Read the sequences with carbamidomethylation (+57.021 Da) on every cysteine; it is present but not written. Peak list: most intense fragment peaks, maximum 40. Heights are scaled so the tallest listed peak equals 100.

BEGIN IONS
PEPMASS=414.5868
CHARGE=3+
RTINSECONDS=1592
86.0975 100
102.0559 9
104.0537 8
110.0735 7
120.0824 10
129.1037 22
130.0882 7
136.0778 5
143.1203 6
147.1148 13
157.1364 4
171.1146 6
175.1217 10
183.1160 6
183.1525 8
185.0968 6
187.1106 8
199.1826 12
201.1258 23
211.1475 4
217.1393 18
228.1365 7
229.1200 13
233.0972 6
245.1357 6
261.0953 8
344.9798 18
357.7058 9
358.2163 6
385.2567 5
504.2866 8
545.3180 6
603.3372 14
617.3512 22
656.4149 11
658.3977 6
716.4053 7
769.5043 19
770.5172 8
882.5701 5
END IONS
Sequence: VEMILNKPGLK - 99%
Modifications: none; Molecular formula: C56H100N14O15S; Calculated monoisotopic mass: 1240.7213 Da; Explained intensity: 61%; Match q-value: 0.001; From protein: Aldo-keto reductase family 1 member B1 (AKR1B1, P15121); Organism: Homo sapiens; Measured neutral mass: 1240.739 Da; Residues the ladder does not order: V1-E2, N6-L10
Identified fragments: 86.0975 is L/I immonium, 201.1258 is a(2), 129.1037 is y(1)-18, 769.5043 is y(7), 217.1393 is internal MI-28, 147.1148 is y(1), 229.1200 is b(2), 656.4149 is y(6), 102.0559 is E immonium, 261.0953 is internal EM, 104.0537 is M immonium, 130.0882 is y(1)-17, 228.1365 is internal LN, 233.0972 is internal EM-28, 171.1146 is internal GL, 245.1357 is internal MI, 143.1203 is internal GL-28, 882.5701 is y(8), 385.2567 is y(7)^2+

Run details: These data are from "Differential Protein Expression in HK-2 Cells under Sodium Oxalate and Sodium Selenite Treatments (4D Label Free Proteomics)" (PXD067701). Derived from Homo sapiens. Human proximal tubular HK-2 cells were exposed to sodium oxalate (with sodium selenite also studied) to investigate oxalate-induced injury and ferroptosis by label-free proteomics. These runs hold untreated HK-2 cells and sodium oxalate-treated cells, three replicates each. The sample: strain: HK-2; material: cells; treatment: sodium oxalate. Protease used: trypsin. Instrument: Q Exactive (fragmentation by HCD).